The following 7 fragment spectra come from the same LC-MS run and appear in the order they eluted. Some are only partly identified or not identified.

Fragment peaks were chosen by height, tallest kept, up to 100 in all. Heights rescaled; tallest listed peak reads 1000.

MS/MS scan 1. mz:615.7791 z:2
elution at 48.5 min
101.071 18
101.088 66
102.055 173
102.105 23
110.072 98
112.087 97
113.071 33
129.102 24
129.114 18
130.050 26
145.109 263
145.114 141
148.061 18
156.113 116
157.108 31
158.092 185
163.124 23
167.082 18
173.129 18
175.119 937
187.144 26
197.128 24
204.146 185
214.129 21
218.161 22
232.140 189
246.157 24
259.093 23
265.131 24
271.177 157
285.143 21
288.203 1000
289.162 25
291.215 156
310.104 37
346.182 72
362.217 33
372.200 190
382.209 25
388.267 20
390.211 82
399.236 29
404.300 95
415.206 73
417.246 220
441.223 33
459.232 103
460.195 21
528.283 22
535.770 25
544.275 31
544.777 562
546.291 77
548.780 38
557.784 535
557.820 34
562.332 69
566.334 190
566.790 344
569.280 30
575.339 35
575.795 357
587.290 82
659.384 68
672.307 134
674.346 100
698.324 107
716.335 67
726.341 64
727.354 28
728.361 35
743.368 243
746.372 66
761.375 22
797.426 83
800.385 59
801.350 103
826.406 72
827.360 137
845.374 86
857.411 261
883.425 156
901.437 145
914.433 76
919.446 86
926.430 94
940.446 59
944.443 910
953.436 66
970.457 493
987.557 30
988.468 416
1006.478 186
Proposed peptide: [iTRAQ4plex]-SGTS[Phospho]QEELR
Match confidence: probable, 95%
Could also be: none in contention
Precursor mass error: +2.1 ppm | Bond coverage: 8 of 8 | Measured neutral mass: 1229.544 Da
Peak annotations: 101.071 is immonium Q, 102.055 is immonium E, 112.087 is immonium R-NH3, 129.114 is immonium R, 145.109 is intact tag, 157.108 is y1-H2O, 158.092 is y1-NH3, 175.119 is y1, 204.146 is a1, 232.140 is b1, 265.131 is y4-NH3^2+, 271.177 is y2-NH3, 288.203 is y2, 289.162 is b2, 362.217 is a3, 372.200 is b3-H2O, 390.211 is b3, 399.236 is y3-H2O, 417.246 is y3, 459.232 is b4-H3PO4, 528.283 is y4-H2O, 546.291 is y4, 566.790 is parent-H3PO4^2+, 587.290 is b5-H3PO4, 674.346 is y5, 716.335 is b6-H3PO4, 743.368 is y6-H3PO4, 845.374 is b7-H3PO4, 901.437 is y8-H3PO4

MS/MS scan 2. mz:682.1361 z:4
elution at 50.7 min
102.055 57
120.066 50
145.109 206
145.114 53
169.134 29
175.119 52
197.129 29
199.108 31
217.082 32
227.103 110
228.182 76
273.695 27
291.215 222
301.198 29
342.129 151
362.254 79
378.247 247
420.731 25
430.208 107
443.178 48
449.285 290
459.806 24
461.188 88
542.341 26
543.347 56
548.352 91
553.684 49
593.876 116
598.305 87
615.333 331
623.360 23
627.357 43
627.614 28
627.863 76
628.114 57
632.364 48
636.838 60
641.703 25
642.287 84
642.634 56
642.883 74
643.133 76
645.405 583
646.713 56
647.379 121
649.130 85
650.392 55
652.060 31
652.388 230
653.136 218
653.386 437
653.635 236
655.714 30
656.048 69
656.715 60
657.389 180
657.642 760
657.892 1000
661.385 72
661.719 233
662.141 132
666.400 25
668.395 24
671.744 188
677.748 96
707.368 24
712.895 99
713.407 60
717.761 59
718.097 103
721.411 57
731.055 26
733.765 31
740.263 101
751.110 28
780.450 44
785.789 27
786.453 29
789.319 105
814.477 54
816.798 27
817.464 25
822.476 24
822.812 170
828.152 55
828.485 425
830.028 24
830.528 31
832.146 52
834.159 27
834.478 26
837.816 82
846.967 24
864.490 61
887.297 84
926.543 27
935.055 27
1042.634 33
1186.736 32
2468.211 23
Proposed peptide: [iTRAQ4plex]-QRADS[Phospho]RESLK[iTRAQ4plex]PATK[iTRAQ4plex]PVASK[iTRAQ4plex]
Match confidence: probable, 95%
Could also be: none in contention
Precursor mass error: +0.7 ppm | Bond coverage: 8 of 18 | Measured neutral mass: 2724.515 Da
Peak annotations: 102.055 is immonium E, 145.109 is intact tag, 291.215 is y1, 378.247 is y2, 420.731 is b6-H3PO4^2+, 449.285 is y3, 542.341 is int K[iTRAQ4plex]PAT, 548.352 is y4, 553.684 is y12^3+, 593.876 is y9^2+, 598.305 is b4-NH3, 615.333 is b4, 645.405 is y5, 657.642 is parent-H3PO4^4+, 657.892 is parent-H3PO4^4+ isotope, 721.411 is b10-H3PO4^2+, 830.028 is y12^2+, 830.528 is y12^2+ isotope, 1186.736 is y9

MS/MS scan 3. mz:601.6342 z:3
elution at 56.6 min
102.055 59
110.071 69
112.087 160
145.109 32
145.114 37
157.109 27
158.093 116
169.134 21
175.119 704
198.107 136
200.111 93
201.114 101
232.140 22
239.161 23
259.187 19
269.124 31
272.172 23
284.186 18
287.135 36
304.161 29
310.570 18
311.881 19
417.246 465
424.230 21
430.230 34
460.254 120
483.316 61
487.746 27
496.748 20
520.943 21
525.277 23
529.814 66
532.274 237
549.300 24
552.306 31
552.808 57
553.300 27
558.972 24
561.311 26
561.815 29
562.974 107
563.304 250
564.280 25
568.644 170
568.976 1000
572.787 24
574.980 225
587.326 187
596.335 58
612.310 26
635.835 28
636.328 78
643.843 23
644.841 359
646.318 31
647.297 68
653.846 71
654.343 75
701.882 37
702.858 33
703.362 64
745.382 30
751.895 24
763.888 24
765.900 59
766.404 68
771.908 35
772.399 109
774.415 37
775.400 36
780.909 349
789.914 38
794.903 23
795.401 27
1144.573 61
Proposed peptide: [iTRAQ4plex]-RLS[Phospho]SSEK[iTRAQ4plex]DDLER
Match confidence: uncertain, 55%
Could also be: [iTRAQ4plex]-RLSS[Phospho]SEK[iTRAQ4plex]DDLER - outside chance, 20%; [iTRAQ4plex]-RLSSS[Phospho]EK[iTRAQ4plex]DDLER - outside chance, 20%
Measured neutral mass: 1801.881 Da
Peak annotations for the first candidate: 102.055 is immonium E, 112.087 is immonium R-NH3, 145.109 is intact tag, 157.109 is y1-H2O, 158.093 is y1-NH3, 175.119 is y1, 287.135 is y2-NH3, 304.161 is y2, 417.246 is y3, 460.254 is y6^2+, 483.316 is b3-H3PO4, 529.814 is b7-H3PO4^2+, 532.274 is y4, 553.300 is a3, 568.976 is parent-H3PO4^3+, 587.326 is b8-H3PO4^2+, 644.841 is b9-H3PO4^2+, 646.318 is y10-H3PO4^2+, 647.297 is y5, 702.858 is y11-H3PO4^2+, 765.900 is b11-H3PO4^2+, 766.404 is b11-H3PO4^2+ isotope

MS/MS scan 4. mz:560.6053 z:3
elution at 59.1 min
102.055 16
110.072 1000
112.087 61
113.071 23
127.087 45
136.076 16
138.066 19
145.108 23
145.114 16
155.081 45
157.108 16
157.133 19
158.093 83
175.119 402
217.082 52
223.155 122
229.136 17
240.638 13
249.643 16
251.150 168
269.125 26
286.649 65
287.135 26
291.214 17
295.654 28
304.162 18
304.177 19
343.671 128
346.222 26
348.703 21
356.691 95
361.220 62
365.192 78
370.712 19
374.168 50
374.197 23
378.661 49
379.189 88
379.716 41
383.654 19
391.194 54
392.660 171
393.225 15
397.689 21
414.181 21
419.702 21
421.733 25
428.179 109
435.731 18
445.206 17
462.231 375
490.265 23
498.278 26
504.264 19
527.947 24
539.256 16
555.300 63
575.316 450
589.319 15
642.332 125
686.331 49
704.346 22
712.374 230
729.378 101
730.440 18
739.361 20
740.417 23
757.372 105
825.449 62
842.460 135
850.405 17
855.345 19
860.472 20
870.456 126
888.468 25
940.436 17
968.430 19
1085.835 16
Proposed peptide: [iTRAQ4plex]-SRS[Phospho]DNALHLASER
Match confidence: favoured, 70%
Could also be: [iTRAQ4plex]-S[Phospho]RSDNALHLASER - outside chance, 30%
Measured neutral mass: 1678.794 Da
Peak annotations for the first candidate: 102.055 is immonium E, 110.072 is immonium H, 112.087 is immonium R-NH3, 157.108 is y1-H2O, 158.093 is y1-NH3, 175.119 is y1, 217.082 is int SE, 223.155 is int LH-CO, 229.136 is b3-H3PO4^2+, 251.150 is int LH, 286.649 is b4-H3PO4^2+, 287.135 is y2-NH3, 304.162 is y2, 343.671 is b5-H3PO4^2+, 356.691 is y6^2+, 374.168 is y3-NH3, 379.189 is b6-H3PO4^2+, 383.654 is b5-H2O^2+, 391.194 is y3, 392.660 is b5^2+, 428.179 is b6^2+, 435.731 is b7-H3PO4^2+, 445.206 is y4-NH3, 462.231 is y4, 504.264 is b8-H3PO4^2+, 527.947 is parent-H3PO4^3+, 575.316 is y5, 686.331 is b5-H3PO4, 712.374 is y6, 757.372 is b6-H3PO4, 855.345 is b6, 870.456 is b7-H3PO4, 940.436 is a7, 968.430 is b7

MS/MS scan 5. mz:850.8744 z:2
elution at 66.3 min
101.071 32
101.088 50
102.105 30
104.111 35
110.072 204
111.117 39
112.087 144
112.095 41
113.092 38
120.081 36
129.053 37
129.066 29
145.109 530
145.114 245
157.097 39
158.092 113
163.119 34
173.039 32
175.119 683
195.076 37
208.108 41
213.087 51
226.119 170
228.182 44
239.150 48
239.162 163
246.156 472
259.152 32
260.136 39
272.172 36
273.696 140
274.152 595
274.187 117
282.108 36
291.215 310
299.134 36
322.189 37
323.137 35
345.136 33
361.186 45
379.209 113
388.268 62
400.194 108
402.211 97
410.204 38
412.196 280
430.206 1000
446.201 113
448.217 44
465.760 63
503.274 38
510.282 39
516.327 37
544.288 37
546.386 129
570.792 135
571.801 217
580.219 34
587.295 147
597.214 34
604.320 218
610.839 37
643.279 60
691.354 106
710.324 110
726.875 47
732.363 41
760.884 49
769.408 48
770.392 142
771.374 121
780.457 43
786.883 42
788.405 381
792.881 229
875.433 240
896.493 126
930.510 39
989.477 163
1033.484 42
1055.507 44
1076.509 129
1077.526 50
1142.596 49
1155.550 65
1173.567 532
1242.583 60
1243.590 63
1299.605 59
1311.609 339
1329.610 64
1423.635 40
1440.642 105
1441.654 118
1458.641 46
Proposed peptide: [iTRAQ4plex]-ESS[Phospho]PSNSPSPQGFR
Match confidence: probable, 95%
Could also be: none in contention
Precursor mass error: +1.0 ppm | Bond coverage: 12 of 13 | Measured neutral mass: 1699.734 Da
Peak annotations: 101.071 is immonium Q, 112.087 is immonium R-NH3, 113.092 is immonium R-NH3 isotope, 120.081 is immonium F, 145.109 is intact tag, 158.092 is y1-NH3, 175.119 is y1, 226.119 is int PQ, 246.156 is a1, 274.152 is b1, 299.134 is int PSN, 322.189 is y2, 361.186 is b2, 379.209 is y3, 410.204 is int PSPQ, 430.206 is b3-H3PO4, 604.320 is y5, 691.354 is y6, 770.392 is y7-H2O, 771.374 is y7-NH3, 788.405 is y7, 875.433 is y8, 989.477 is y9, 1076.509 is y10, 1155.550 is y11-H2O, 1173.567 is y11, 1242.583 is y12-H3PO4, 1243.590 is y12-H3PO4 isotope, 1329.610 is y13-H3PO4

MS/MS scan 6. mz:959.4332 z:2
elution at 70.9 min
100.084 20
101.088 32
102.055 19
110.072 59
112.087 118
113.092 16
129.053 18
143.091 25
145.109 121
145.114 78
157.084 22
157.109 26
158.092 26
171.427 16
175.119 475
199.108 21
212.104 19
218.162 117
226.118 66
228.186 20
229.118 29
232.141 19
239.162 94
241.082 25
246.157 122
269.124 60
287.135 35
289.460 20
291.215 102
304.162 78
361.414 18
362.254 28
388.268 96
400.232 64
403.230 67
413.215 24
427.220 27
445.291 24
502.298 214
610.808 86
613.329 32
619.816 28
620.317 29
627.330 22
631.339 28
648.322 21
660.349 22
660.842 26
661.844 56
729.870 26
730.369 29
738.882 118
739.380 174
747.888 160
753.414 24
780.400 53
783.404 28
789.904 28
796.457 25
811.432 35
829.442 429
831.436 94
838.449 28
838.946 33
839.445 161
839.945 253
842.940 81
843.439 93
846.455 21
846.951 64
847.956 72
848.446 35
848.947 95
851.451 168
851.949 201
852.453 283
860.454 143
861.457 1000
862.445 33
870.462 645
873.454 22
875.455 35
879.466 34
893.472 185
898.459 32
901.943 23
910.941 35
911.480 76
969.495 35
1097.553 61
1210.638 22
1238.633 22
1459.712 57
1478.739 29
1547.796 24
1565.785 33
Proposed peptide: [iTRAQ4plex]-TPGS[Phospho]RQAS[Phospho]PTEVVER
Match confidence: probable, 85%
Could also be: [iTRAQ4plex]-TPGS[Phospho]RQASPT[Phospho]EVVER - outside chance, 10%; [iTRAQ4plex]-T[Phospho]PGSRQAS[Phospho]PTEVVER - outside chance, 5%
Precursor mass error: +0.1 ppm | Bond coverage: 8 of 14 | Measured neutral mass: 1916.852 Da
Peak annotations for the first candidate: 102.055 is immonium E, 112.087 is immonium R-NH3, 113.092 is immonium R-NH3 isotope, 145.109 is intact tag, 157.109 is y1-H2O, 158.092 is y1-NH3, 175.119 is y1, 218.162 is a1, 246.157 is b1, 287.135 is y2-NH3, 304.162 is y2, 400.232 is b3, 403.230 is y3, 427.220 is int PTEV, 502.298 is y4, 613.329 is y5-H2O, 627.330 is y11-H3PO4^2+, 631.339 is y5, 753.414 is b6-H3PO4, 811.432 is y7-H2O, 829.442 is y7, 898.459 is y8-H3PO4, 969.495 is y9-H3PO4, 1097.553 is y10-H3PO4

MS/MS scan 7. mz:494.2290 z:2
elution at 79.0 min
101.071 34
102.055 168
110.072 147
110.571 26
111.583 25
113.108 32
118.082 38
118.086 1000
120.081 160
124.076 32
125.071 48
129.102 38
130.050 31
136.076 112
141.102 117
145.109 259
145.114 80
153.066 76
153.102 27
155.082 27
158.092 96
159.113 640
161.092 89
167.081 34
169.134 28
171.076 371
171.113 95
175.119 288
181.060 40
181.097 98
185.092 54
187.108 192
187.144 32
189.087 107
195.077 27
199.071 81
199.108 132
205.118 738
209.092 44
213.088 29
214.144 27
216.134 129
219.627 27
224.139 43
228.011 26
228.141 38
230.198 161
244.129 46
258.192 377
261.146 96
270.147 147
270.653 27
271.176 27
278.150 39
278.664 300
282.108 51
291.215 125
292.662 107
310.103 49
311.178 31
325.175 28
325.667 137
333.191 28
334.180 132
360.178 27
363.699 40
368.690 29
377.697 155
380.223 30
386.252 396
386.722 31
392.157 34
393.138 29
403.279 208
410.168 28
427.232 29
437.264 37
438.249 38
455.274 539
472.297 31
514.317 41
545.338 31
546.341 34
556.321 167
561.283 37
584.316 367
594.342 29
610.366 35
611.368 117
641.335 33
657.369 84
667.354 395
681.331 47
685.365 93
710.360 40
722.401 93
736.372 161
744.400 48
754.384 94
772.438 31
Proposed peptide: [iTRAQ4plex]-LQS[Phospho]ETSV
Match confidence: secure, 99%
Could also be: none in contention
Precursor mass error: -0.9 ppm | Bond coverage: 4 of 6 | Measured neutral mass: 986.443 Da
Peak annotations: 101.071 is immonium Q, 102.055 is immonium E, 118.086 is y1, 145.109 is intact tag, 187.108 is y2-H2O, 205.118 is y2, 230.198 is a1, 258.192 is b1, 386.252 is b2, 455.274 is b3-H3PO4, 584.316 is b4-H3PO4, 685.365 is b5-H3PO4

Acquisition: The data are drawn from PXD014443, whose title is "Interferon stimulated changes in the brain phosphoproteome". The specimen is from Mus musculus. The sample: material: primary astrocytes; extract: singly phosphorylated peptides; fraction: 2. The proteins had been digested by trypsin. The instrument in this experiment was Q Exactive.